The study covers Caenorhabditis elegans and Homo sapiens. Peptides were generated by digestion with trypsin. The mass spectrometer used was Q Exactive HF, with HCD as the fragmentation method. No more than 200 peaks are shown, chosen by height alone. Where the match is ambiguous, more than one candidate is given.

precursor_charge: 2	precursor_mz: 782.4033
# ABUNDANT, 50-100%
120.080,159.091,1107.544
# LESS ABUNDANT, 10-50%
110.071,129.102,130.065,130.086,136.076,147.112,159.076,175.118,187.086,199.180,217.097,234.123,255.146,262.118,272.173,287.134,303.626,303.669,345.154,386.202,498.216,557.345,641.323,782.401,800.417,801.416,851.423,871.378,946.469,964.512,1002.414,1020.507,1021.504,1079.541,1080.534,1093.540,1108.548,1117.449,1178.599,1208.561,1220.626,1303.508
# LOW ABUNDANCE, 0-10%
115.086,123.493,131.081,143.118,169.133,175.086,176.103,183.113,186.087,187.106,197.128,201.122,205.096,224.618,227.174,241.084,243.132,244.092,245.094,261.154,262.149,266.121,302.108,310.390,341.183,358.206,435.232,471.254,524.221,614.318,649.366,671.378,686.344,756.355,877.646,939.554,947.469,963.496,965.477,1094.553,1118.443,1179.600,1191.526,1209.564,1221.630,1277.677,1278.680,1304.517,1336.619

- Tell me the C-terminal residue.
  Arginine (R).

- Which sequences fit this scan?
  1. TGQVVDISDTIYPR (0.99)

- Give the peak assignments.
  a2 = 131.08 | immonium Y = 136.08 | b2 = 159.08 | y1 = 175.12 | y2-NH3 = 255.15 | y2 = 272.17 | b3 = 287.13 | a4 = 358.21 | b4 = 386.20 | y3 = 435.23 | y5 = 649.37 | parent^2+ = 782.40 | b8 = 800.42 | b8 iso1 = 801.42 | y7 = 851.42 | y8 = 964.51 | y9 = 1079.54 | y10 = 1178.60 | y10 iso1 = 1179.60 | y11 = 1277.68 | y11 iso1 = 1278.68

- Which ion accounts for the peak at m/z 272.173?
  m/z 272.173 is y2: the last 2 residues (PR), charge 1+.

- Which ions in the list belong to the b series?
  b2, b3, b4 and b8.

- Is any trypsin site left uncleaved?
  No missed cleavages.

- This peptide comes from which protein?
  E3 ubiquitin-protein ligase XIAP (XIAP, P98170, Homo sapiens), residues 143 to 156.